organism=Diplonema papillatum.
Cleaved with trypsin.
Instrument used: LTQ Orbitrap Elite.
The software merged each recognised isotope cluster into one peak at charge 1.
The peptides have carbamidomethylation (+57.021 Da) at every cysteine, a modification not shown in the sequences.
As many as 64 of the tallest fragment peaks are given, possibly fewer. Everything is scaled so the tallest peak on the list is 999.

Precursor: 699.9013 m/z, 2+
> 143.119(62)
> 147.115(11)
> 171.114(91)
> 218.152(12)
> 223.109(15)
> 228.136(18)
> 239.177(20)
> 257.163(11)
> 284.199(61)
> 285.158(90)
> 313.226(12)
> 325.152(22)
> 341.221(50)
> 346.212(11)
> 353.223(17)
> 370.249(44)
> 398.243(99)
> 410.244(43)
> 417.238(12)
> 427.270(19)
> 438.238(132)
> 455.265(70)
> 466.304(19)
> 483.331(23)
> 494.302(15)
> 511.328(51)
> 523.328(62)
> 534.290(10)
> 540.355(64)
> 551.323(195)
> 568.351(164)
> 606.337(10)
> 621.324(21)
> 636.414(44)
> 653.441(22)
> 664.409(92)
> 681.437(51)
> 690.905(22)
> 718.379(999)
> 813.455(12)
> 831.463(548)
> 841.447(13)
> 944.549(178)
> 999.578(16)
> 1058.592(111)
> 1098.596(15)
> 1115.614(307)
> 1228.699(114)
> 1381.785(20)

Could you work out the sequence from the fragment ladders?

The precursor at m/z 699.9013 with charge 2+ has a neutral mass of 1397.788 Da.

The y ions, taken from the C-terminus, build up from water plus a proton (19.018):
y1 147.115: +128.097 = K
y2 218.152: +71.037 = A
y? 346.212: +128.060 = possibly Q, or A + G
y? 534.290: +188.078 = possibly G + M, or S + T
y? 621.324: +87.034 = S
y? 718.379: +97.055 = P
y? 831.463: +113.084 = L/I
y? 944.549: +113.086 = L/I
y? 1058.592: +114.043 = N
y? 1115.614: +57.022 = G
y? 1228.699: +113.085 = L/I
From the last y ion to the whole peptide (MH+): 170.10 = possibly A + V, or G + L/I

With a proton (1.007) as the starting point, the b ladder from the N-terminus reads:
b2 171.114: +170.107 = possibly A + V, or G + L/I
b3 284.199: +113.085 = L/I
b4 341.221: +57.022 = G
b5 455.265: +114.044 = N
b6 568.351: +113.086 = L/I
b7 681.437: +113.086 = L/I

These steps get as far as <gap 170.107>LGNLLPS<gap 188.078><gap 128.060>AK, leaving the gaps open. Leu and Ile weigh the same, so both are written L.

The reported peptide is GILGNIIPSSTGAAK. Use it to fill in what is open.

170.107 Da is GI, whose residues add up to 170.106.
188.078 Da is ST, whose residues add up to 188.080.
128.060 Da is GA, whose residues add up to 128.059.
Total: 1397.788 Da calculated, 1397.788 Da from the precursor.

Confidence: firm, 99%
Annotation: 143.12 a2 | 147.12 y1 | 171.11 b2 | 218.15 y2 | 228.14 int. NI | 284.20 b3 | 285.16 int. LGN | 313.23 a4 | 341.22 b4 | 346.21 y4 | 398.24 int. ILGN | 427.27 a5 | 438.24 b5-17 | 455.27 b5 | 534.29 y6 | 540.36 a6 | 551.32 b6-17 | 568.35 b6 | 606.34 y13-17^2 | 621.32 y7 | 653.44 a7 | 664.41 b7-17 | 681.44 b7 | 690.91 precursor-18^2 | 718.38 y8 | 813.46 y9-18 | 831.46 y9 | 944.55 y10 | 1058.59 y11 | 1098.60 y12-17 | 1115.61 y12 | 1228.70 y13